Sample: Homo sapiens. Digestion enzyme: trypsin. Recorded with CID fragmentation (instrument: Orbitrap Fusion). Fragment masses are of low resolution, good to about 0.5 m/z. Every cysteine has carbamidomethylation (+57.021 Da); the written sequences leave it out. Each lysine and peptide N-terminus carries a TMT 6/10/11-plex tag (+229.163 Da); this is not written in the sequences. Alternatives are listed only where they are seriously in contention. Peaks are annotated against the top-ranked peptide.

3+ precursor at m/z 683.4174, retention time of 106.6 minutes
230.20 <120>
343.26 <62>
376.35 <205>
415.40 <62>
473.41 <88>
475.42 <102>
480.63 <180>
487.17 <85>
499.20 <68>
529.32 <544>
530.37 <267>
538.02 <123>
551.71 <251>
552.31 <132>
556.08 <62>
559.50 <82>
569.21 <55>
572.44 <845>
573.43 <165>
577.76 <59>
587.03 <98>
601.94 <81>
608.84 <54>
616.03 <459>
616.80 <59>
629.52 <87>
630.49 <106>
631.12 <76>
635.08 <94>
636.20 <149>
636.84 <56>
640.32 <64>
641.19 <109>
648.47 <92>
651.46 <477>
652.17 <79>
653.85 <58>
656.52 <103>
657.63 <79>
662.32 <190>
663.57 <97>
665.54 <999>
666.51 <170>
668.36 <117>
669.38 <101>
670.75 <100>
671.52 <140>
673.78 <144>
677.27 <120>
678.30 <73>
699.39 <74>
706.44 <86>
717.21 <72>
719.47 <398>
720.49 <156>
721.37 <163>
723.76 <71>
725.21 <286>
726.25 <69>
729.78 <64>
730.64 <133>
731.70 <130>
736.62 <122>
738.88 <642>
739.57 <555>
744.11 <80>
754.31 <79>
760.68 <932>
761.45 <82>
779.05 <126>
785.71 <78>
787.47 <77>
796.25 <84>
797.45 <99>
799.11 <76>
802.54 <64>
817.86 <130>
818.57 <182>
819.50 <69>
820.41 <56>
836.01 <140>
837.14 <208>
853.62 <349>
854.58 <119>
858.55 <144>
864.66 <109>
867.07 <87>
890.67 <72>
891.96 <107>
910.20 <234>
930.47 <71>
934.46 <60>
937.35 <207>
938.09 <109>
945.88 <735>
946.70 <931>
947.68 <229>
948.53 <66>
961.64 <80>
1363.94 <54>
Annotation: 376.35 (y1+), 475.42 (y2+), 572.44 (y3+), 719.47 (y4+), 818.57 (y5+), 946.70 (y6+), 717.21 (y8++), 760.68 (y9++), 853.62 (y11++), 343.26 (b1+), 529.32 (b3+), 616.03 (b7++), 665.54 (b8++), 738.88 (b9++), 787.47 (b10++), 837.14 (b11++), 656.52 (b8-H2O++), 573.43 (y3+ 13C), 720.49 (y4+ 13C), 819.50 (y5+ 13C), 947.68 (y6+ 13C)
Candidate sequences:
1. IADSKEQVFPVK	99%
Modified residues: only the fixed ones
Molecular formula: C86[13C]12H161N18[15N]3O25
Precursor error: +0.9 ppm
Bond coverage: 9 of 11
Taxon: Homo sapiens
Observed mass: 2047.230 Da